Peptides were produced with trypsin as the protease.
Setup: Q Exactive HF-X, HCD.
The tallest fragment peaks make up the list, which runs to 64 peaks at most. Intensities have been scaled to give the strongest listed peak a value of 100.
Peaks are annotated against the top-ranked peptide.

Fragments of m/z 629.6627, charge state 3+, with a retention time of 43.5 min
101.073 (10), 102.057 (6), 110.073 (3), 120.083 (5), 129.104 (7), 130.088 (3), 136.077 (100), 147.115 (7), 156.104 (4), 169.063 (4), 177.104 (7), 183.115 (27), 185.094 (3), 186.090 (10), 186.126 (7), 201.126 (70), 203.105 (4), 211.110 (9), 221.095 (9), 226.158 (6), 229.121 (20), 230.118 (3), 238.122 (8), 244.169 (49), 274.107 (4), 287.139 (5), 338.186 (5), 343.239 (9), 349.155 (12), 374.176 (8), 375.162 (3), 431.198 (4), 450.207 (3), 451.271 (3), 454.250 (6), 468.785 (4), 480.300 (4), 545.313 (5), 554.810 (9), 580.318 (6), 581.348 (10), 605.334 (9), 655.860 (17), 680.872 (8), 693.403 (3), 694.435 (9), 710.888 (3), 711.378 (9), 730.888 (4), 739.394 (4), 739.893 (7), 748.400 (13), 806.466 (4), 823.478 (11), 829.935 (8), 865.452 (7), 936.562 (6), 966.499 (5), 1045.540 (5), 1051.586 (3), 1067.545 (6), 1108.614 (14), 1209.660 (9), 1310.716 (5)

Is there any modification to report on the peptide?
Modifications to report: none.

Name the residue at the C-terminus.
K, lysine.

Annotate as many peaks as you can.
y1 +K	147.115
y2 +P	244.169
y3 +V	343.239
y4 +H	480.300
y5 +T	581.348
y6 +L	694.435
y7 +E	823.478
y8 +I	936.562
y8++	468.785
y9 +D	1051.586
y10 +G	1108.614
y10++	554.810
y11 +T	1209.660
y11++	605.334
y12 +T	1310.716
y12++	655.860
y14++ +GQ	748.400
y15++ +Y	829.935
b2 +EV	229.121
y1-H2O	129.104
y1-NH3	130.088
y2-H2O	226.158
y13-H2O++	710.888
y13-NH3++	711.378
y14-H2O++	739.394
y14-NH3++	739.893
b2-H2O	211.110
b3-H2O	374.176
b4-H2O	431.198
a1	102.057
a2	201.126
internal TT-H2O	185.094
internal GQ	186.090
internal TT	203.105
internal YG	221.095
internal QT	230.118
internal TGD	274.107
internal GQT	287.139
internal THV	338.186
internal YGQ	349.155
internal YGQT	450.207
internal LTHV	451.271
imm Q	101.073
imm H	110.073
imm Y	136.077

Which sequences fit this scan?
EVYGQTTGDIELTHVPK, probability 0.99

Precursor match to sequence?
Calculated m/z: 629.6547; error: +12.8 ppm.